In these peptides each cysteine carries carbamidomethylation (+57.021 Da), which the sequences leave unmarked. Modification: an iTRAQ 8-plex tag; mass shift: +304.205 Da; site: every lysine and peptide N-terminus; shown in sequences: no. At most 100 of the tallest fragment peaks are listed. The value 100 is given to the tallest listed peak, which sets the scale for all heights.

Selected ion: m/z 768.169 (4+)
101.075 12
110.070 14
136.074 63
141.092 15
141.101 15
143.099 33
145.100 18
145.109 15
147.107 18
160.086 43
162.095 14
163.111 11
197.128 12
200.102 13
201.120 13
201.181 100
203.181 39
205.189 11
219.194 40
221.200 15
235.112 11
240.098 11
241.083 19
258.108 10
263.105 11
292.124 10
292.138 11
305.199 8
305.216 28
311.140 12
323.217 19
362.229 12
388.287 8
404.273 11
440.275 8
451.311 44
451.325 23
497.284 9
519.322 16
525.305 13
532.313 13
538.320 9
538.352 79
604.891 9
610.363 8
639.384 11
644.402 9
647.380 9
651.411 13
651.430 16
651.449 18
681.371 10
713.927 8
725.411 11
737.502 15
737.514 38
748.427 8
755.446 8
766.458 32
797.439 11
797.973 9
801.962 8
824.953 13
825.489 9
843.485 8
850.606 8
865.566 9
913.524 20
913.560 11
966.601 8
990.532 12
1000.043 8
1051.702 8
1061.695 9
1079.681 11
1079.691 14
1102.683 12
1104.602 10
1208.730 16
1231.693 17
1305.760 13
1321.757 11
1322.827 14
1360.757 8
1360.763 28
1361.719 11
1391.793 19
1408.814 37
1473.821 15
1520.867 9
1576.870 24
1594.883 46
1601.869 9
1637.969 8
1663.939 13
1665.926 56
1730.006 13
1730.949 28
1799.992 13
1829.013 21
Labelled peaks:
451.311 → y(1) +K
538.352 → y(2) +S
651.430 → y(3) +I
766.458 → y(4) +D
913.524 → y(5) +F
737.514 → b(1) +K
865.566 → b(2) +Q
966.601 → b(3) +T
1079.691 → b(4) +I
1208.730 → b(5) +E
1594.883 → b(9)
1665.926 → b(10) +A
1829.013 → b(11) +Y
1061.695 → b(4)-H2O
1305.760 → b(6)-NH3
1391.793 → b(7)-H2O
1520.867 → b(8)-NH3
1576.870 → b(9)-H2O
824.953 → b(10)-NH3^2+
1051.702 → a(4)
136.074 → immonium Y
Interpretation: KQTIENSQGAYQEAFDISK - confident, 99%
PTMs: only the fixed ones
Calculated monoisotopic mass: 3068.6547 Da
Matched intensity: 32%
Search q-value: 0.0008
Protein's organism: Mus musculus
Residues the ladder does not order: N6-G9, Q12-A14

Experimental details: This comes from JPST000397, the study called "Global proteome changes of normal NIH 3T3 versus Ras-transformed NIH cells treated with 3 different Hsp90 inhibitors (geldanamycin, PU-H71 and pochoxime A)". Taxonomy: Mus musculus. An isogenic pair of normal and Ras-transformed NIH-3T3 mouse fibroblasts was used to test how three chemically different Hsp90 inhibitors (geldanamycin, PU-H71, pochoxime A) change the proteome, and whether transformed cells are more sensitive. Cells were treated at IC25 doses or with DMSO for 24 h, and the eight conditions were multiplexed with iTRAQ 8-plex in three biological experiments, each fractionated before LC-MS/MS. Protein cleavage by trypsin. Mass spectrometer used: TripleTOF 5600.